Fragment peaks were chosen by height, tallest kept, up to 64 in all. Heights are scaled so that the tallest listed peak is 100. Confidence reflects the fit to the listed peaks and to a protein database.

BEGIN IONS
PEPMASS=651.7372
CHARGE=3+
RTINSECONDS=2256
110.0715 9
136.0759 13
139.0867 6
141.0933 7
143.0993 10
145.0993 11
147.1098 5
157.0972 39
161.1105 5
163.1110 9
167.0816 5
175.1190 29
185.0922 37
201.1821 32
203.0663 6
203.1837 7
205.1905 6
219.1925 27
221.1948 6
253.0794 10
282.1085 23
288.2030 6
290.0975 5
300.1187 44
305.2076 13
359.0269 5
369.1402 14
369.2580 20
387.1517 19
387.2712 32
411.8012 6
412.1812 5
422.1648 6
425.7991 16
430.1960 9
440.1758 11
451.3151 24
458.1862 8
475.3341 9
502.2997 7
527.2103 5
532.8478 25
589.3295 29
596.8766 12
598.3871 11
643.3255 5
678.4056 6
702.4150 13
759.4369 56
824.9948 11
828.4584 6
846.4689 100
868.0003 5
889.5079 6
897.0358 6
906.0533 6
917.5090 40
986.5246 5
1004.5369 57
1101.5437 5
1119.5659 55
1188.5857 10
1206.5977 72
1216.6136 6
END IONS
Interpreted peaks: y1 at 451.3151, y2 at 598.3871, y4 at 889.5079, y5 at 1004.5369, b1^2 at 369.2580, b2^2 at 425.7991, b3^2 at 475.3341, b4^2 at 532.8478, b5^2 at 596.8766, b6^2 at 678.4056, y5-H2O at 986.5246, imm. Y at 136.0759
Putative peptide: [iTRAQ8plex]-K[iTRAQ8plex]LVDQYFK[iTRAQ8plex] (0.99)
PTMs: an iTRAQ 8-plex tag on the N-terminus, an iTRAQ 8-plex tag on K1 and an iTRAQ 8-plex tag on K8 | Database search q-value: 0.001 | Stretches of unproven order: none

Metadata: The sample is from Penaeus vannamei. The protease used was trypsin. The instrument in this experiment was Q Exactive HF.